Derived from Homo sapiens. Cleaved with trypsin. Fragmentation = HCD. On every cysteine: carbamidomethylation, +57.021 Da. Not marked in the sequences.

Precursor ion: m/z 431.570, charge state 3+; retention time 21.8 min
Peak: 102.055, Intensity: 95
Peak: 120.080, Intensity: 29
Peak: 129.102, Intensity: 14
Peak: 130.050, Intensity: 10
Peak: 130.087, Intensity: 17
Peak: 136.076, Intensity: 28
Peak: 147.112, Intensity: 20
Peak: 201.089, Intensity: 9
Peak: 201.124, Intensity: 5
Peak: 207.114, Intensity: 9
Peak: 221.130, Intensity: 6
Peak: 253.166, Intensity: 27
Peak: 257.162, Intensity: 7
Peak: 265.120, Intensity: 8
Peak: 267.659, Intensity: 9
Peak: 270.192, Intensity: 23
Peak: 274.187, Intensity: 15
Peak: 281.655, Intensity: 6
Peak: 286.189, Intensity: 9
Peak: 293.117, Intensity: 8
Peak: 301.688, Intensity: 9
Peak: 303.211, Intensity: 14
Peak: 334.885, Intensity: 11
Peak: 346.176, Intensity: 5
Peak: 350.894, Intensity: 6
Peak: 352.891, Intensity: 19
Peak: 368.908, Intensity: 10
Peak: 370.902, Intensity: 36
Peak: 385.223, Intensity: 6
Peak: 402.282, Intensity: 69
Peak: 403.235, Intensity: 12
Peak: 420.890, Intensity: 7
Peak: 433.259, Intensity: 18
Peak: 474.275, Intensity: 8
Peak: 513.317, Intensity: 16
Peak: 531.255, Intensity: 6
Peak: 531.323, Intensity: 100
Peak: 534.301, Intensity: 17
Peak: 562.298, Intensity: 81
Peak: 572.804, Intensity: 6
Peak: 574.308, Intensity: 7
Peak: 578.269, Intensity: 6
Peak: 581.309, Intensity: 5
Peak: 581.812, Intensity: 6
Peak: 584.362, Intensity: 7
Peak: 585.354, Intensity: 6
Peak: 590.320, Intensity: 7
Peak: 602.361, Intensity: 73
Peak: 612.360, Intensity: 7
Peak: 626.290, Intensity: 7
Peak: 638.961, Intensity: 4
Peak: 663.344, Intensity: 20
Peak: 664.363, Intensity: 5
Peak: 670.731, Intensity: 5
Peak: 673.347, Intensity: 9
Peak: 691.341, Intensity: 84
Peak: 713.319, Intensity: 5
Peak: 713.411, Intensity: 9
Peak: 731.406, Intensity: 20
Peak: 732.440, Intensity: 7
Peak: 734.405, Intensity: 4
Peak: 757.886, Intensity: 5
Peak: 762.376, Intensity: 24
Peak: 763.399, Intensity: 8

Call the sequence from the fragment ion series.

The precursor's neutral mass is 1291.688 Da, given m/z 431.570 and charge 3+.

y ions read from the C-terminal end; the starting point is water plus a proton (19.018):
y1 147.112: +128.094 = K
y2 303.211: +156.099 = R
y3 402.282: +99.071 = V
y4 531.323: +129.041 = E
y5 602.361: +71.038 = A
y6 731.406: +129.045 = E
Step from the final y ion to the whole peptide (MH+): 561.29 = an unread stretch

b-ion series, N-terminus onward, starting at 1.007 (a proton):
b2 270.192: +269.185 = a gap that fits L/I + R (order open)
b3 433.259: +163.067 = Y
b4 562.298: +129.039 = E
b5 691.341: +129.043 = E
b6 762.376: +71.035 = A

Partial sequence: (269.185 Da)YEEAEVRK.

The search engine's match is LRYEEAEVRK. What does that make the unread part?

269.185: LR, 269.185 by calculation
Calculated mass 1291.688 Da; observed 1291.688 Da.

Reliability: very high
Annotation: 147.112 y1 | 303.211 y2 | 402.282 y3 | 531.323 y4 | 602.361 y5 | 301.688 y5²⁺ | 731.406 y6 | 590.320 y9²⁺ | 270.192 b2 | 433.259 b3 | 562.298 b4 | 281.655 b4²⁺ | 691.341 b5 | 346.176 b5²⁺ | 762.376 b6 | 129.102 y1-H2O | 130.087 y1-NH3 | 286.189 y2-NH3 | 513.317 y4-H2O | 257.162 y4-H2O²⁺ | 584.362 y5-H2O | 581.309 y9-H2O²⁺ | 253.166 b2-NH3 | 534.301 a4 | 663.344 a5 | 201.089 internal-EA | 102.055 imm E | 136.076 imm Y | 581.812 y9-H2O²⁺ isotope